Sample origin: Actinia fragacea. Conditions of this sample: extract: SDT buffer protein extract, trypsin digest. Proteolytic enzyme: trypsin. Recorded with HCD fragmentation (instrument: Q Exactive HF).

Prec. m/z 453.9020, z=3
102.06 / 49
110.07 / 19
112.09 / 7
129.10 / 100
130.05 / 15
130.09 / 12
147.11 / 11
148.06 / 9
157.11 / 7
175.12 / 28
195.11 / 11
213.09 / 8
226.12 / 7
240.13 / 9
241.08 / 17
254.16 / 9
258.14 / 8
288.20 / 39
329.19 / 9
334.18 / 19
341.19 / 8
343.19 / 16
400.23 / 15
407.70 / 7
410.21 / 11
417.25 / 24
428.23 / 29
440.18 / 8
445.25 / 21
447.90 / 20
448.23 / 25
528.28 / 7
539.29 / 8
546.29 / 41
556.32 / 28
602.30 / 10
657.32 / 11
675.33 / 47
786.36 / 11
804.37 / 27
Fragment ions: y1 +R (175.12), y2 +L (288.20), y3 +E (417.25), y4 +E (546.29), y5 +E (675.33), y6 +E (804.37), y10²⁺ (602.30), b2 +RP (254.16), b3 +S (341.19), b4 +S (428.23), b5 +K (556.32), b6²⁺ +E (343.19), b7²⁺ +E (407.70), y1-H2O (157.11), y4-H2O (528.28), y5-H2O (657.32), y6-H2O (786.36), b4-H2O (410.21), b5-NH3 (539.29), b6-H2O²⁺ (334.18), a4 (400.23), p-H2O³⁺ (447.90), internal KE-H2O (240.13), internal KE (258.14), immonium E (102.06), immonium R-NH3 (112.09), p-H2O³⁺ iso1 (448.23)
Rank 1: RPSSKEEEELR
Probability correct: 0.99
Other contenders: none in contention
Intensity explained: 68%
Bonds covered: 10 of 10
Precursor neutral mass: 1358.684 Da
Stretches of unproven order: none